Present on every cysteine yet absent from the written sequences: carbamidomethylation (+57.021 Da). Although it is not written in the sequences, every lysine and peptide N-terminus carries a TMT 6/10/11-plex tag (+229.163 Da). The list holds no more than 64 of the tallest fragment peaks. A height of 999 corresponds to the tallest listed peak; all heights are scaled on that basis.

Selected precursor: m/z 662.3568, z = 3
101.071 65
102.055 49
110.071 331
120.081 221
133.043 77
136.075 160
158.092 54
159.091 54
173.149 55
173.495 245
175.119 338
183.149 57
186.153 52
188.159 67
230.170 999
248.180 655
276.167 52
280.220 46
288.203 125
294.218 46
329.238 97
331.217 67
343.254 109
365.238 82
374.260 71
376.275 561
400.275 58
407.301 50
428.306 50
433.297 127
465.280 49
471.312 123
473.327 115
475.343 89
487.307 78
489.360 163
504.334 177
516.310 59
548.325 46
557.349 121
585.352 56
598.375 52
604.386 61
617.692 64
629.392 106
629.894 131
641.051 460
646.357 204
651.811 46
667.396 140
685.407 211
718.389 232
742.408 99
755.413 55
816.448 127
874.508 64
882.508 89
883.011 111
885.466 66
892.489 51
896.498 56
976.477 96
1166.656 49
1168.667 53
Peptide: VVEQMCITQYQK
Conf.: near certain, 99%
Also possible: nothing close
Modifications: only the fixed ones
Formula: C81[13C]8H147N19[15N]2O25S2
Monoisotopic mass: 1984.0527 Da
Explained intensity: 35%
Backbone bonds with an ion: 10 of 11
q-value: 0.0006
Neutral mass: 1984.049 Da
Interpreted peaks:
101.071	immonium Q
102.055	immonium E
133.043	immonium C(cam)
136.075	immonium Y
230.170	intact tag
329.238	b1
376.275	y1
428.306	b2
487.307	y2-NH3
504.334	y2
557.349	b3
667.396	y3
685.407	b4
816.448	b5
896.498	y5
976.477	b6

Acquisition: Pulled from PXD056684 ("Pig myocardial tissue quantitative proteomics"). This sample is of Sus scrofa domesticus origin. The sample: strain: Large White; material: myocardial tissue. Protein digestion was performed with trypsin. Which instrument and fragmentation? Orbitrap Fusion and HCD.